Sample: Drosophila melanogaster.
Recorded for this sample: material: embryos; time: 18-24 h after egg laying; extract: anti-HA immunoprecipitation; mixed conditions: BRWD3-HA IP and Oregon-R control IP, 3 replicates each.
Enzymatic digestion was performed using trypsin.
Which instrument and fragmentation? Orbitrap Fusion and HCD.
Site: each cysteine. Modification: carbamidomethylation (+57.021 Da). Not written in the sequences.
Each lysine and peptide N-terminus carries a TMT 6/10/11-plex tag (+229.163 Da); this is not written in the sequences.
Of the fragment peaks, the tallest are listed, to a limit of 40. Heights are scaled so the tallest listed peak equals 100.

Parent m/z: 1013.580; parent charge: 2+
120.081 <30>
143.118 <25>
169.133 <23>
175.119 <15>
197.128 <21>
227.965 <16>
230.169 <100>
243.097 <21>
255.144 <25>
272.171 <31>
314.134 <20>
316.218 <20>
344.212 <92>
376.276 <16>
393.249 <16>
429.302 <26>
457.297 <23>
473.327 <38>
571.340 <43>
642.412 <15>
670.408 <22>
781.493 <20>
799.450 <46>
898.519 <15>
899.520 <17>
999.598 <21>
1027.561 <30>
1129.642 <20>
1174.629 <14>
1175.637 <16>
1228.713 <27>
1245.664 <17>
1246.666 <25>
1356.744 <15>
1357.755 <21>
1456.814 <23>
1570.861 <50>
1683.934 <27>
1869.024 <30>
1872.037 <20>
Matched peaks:
m/z 175.12: y1
m/z 272.17: y2
m/z 781.49: y7
m/z 999.60: y9
m/z 1356.74: y12
m/z 344.21: b1
m/z 457.30: b2
m/z 571.34: b3
m/z 670.41: b4
m/z 799.45: b5
m/z 898.52: b6
m/z 1027.56: b7
m/z 1174.63: b8
m/z 1245.66: b9
m/z 255.14: y2-17
m/z 316.22: a1
m/z 429.30: a2
m/z 642.41: a4
m/z 169.13: internal-PV-28
m/z 197.13: internal-PV
m/z 120.08: imm. F
m/z 230.17: cleaved tag
m/z 1175.64: b8+i
m/z 1246.67: b9+i
m/z 1357.76: y12+i
Candidate: NINVEVEFAPVITVPR
Confidence in the match: 0.99
Modified residues: only the fixed ones; Elemental formula: C90[13C]4H153N22[15N]O26; Bond coverage: 11 of 15; From protein: Lachesin (Lac, Q24372); Neutral mass: 2025.145 Da; Residues whose order the peaks leave open: P10-V14